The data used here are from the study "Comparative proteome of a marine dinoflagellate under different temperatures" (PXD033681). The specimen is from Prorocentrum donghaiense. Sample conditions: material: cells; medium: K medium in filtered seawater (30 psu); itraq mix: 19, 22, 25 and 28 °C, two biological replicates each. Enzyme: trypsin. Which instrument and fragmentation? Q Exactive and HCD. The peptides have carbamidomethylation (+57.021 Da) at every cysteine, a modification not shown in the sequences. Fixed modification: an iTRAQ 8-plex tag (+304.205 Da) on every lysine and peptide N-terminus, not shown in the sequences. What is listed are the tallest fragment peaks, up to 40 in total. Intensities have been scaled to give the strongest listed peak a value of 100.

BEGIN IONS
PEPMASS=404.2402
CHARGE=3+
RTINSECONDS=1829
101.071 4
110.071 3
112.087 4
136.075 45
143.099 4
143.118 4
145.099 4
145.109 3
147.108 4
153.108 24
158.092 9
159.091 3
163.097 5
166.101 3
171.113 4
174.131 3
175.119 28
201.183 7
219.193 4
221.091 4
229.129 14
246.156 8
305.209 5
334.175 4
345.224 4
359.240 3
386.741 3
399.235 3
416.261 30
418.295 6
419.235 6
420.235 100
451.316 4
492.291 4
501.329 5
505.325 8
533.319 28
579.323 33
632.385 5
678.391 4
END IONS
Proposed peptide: DIVYGIAR (confidence 99%)
PTMs: only the fixed ones
Chemical formula: C48[13C]7H91N14[15N]O15
Calculated monoisotopic mass: 1209.7024 Da
Mass error: -3.0 ppm
Bond coverage: 7 of 7
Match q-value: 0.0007
Measured neutral mass: 1209.699 Da
Order not shown by the fragments: none
What each peak is: 112.087 is imm(R-NH3); 136.075 is imm(Y); 143.118 is GI-CO internal; 158.092 is y(1)-NH3; 171.113 is GI internal; 175.119 is y(1); 221.091 is YG internal; 229.129 is y(2)-NH3; 246.156 is y(2); 305.209 is cleaved tag; 334.175 is YGI internal; 359.240 is y(3); 399.235 is y(4)-NH3; 416.261 is y(4); 420.235 is b(1); 505.325 is a(2); 533.319 is b(2); 579.323 is y(5); 632.385 is b(3); 678.391 is y(6)